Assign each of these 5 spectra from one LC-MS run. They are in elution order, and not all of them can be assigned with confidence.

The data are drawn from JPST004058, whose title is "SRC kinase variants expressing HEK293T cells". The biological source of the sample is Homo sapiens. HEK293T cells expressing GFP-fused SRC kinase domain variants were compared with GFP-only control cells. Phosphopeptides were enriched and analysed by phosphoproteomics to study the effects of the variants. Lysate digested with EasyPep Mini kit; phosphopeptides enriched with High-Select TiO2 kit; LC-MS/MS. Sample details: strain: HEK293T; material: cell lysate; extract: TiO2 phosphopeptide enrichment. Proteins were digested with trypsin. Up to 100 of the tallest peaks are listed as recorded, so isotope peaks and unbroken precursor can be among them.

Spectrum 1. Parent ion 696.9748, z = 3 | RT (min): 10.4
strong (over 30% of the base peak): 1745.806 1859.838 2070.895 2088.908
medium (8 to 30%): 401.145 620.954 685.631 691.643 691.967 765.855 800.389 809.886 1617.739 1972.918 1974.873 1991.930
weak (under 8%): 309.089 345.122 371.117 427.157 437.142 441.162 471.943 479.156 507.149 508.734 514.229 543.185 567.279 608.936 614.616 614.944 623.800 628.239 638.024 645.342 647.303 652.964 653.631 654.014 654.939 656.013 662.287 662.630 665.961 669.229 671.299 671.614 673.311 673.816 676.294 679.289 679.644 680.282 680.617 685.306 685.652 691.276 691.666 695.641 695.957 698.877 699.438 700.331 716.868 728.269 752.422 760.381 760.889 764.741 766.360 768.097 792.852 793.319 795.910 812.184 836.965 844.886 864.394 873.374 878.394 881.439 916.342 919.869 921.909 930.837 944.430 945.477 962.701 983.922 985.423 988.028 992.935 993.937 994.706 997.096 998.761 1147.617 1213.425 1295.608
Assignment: NDNGASGQTSESIKKS[Phospho]EEK
Estimated confidence: about even
Competing matches: NDNGASGQTSES[Phospho]IKKSEEK (less likely); NDNGASGQTS[Phospho]ESIKKSEEK (less likely); NDNGASGQT[Phospho]SESIKKSEEK (less likely)
Positional isomers that this scan does not fully resolve.
Protein's organism: Homo sapiens
Measured neutral mass: 2087.903 Da
Assignments for the leading candidate: y11²⁺ 673.31; y13²⁺ 765.86; y14 1617.74; y15²⁺ 844.89; y16 1745.81; y17 1859.84; y18 1974.87; b4 401.15; y13-H3PO4²⁺ 716.87; y14-H3PO4²⁺ 760.38; y15-H3PO4²⁺ 795.91; y16-H2O²⁺ 864.39; y17-H3PO4²⁺ 881.44; y17-NH3²⁺ 921.91; parent 2088.91; y11²⁺ isotope 673.82; y13²⁺ isotope 766.36

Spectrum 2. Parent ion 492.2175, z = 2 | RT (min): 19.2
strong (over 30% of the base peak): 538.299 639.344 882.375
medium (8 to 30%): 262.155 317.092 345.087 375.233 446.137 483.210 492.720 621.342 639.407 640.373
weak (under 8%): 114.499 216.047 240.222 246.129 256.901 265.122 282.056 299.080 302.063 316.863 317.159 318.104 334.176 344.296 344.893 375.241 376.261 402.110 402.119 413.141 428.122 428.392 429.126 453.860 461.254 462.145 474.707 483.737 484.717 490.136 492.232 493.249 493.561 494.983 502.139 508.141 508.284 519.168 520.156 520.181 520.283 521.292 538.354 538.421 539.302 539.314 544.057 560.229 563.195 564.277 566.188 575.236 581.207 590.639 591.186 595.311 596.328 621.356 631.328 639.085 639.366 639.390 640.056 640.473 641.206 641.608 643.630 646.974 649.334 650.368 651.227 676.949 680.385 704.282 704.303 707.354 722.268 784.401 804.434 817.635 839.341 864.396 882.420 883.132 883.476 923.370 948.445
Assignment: TY[Phospho]TYISR
Estimated confidence: almost certain
Competing matches: none found
PTMs: phosphorylation on Y2
Measured neutral mass: 982.420 Da
Assignments: y2 262.16; y3 375.23; y4 538.30; y5 639.34; y6 882.38; b2 345.09; b3 446.14; b5 722.27; y4-H2O 520.28; y5-H2O 621.34; b3-H2O 428.12; b4-H2O 591.19; b5-H2O 704.28; a2 317.09; parent-H2O²⁺ 483.21; y4 isotope 539.30

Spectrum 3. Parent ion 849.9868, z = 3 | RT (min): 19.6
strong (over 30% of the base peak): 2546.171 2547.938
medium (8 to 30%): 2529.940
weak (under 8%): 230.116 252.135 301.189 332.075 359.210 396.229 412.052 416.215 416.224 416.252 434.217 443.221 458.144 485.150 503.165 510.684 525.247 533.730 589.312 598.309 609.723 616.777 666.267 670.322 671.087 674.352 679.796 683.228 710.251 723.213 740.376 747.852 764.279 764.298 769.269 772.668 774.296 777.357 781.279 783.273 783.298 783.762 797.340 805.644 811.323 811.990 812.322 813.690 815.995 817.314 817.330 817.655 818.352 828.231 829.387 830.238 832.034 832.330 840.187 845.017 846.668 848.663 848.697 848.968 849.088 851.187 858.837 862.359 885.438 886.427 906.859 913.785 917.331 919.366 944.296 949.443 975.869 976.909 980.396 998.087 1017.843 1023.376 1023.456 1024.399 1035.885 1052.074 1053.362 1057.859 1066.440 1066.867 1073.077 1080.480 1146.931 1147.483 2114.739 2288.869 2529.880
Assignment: EEDEPEERS[Phospho]GDET[Phospho]PGSEVPGDK
Estimated confidence: about even
Competing matches: none found
Measured neutral mass: 2546.939 Da
Assignments: y4 416.22; y9 885.44; y9²⁺ 443.22; y10 1066.44; y10²⁺ 533.73; y18²⁺ 1023.38; b4 503.17; b18²⁺ 1066.87; y9-H2O²⁺ 434.22; b4-H2O 485.15; b13-H3PO4²⁺ 783.27; b16-NH3²⁺ 944.30; b18-H2O 2114.74; b18-H2O²⁺ 1057.86; parent-H3PO4³⁺ 817.33; parent 2547.94

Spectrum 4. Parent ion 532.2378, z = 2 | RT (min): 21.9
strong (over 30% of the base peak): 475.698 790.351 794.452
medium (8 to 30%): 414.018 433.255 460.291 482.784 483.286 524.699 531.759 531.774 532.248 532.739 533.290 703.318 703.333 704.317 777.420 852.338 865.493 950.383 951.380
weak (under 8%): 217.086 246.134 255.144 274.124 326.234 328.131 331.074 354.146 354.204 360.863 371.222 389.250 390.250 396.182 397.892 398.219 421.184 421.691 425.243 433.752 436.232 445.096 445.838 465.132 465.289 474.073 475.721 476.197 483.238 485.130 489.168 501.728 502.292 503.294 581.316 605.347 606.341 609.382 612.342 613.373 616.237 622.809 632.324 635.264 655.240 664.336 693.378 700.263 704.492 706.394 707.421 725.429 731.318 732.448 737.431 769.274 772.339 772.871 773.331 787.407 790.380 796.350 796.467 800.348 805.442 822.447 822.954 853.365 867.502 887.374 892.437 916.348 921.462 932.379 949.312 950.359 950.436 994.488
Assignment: LC[Carbamidomethyl]SY[Phospho]ATLR
Estimated confidence: highly likely
Competing matches: none found
PTMs: carbamidomethylation on C2 and phosphorylation on Y4
Protein's organism: Homo sapiens
Measured neutral mass: 1062.461 Da
Assignments: y3 389.25; y4 460.29; y5 703.32; y6 790.35; y7 950.38; y7²⁺ 475.70; b2 274.12; y6-H2O 772.34; y6-NH3 773.33; y7-H2O 932.38; parent-H3PO4²⁺ 483.24; y7²⁺ isotope 476.20; y5 isotope 704.32

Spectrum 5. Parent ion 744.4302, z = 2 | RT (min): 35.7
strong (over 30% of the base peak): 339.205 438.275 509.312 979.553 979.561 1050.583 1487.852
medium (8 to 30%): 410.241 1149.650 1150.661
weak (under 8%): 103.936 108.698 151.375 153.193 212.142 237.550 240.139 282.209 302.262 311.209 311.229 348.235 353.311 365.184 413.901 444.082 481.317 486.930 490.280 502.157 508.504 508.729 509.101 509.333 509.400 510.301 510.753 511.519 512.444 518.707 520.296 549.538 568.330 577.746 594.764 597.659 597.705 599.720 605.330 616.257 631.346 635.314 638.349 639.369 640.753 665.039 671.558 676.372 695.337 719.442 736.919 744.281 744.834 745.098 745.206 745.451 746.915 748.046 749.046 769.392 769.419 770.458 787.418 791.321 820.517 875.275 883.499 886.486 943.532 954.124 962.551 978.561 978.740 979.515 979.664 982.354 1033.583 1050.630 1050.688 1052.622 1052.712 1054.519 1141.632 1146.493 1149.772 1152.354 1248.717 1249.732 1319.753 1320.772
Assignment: [Gln->pyro-Glu]-QVKIGDFGLVTSLK
Estimated confidence: about even
Competing matches: none found
Measured neutral mass: 1486.846 Da
Assignments: y9 979.55; y9²⁺ 490.28; y11 1149.65; b3 339.21; b5 509.31; b11 1141.63; a3 311.21; a5 481.32; parent 1487.85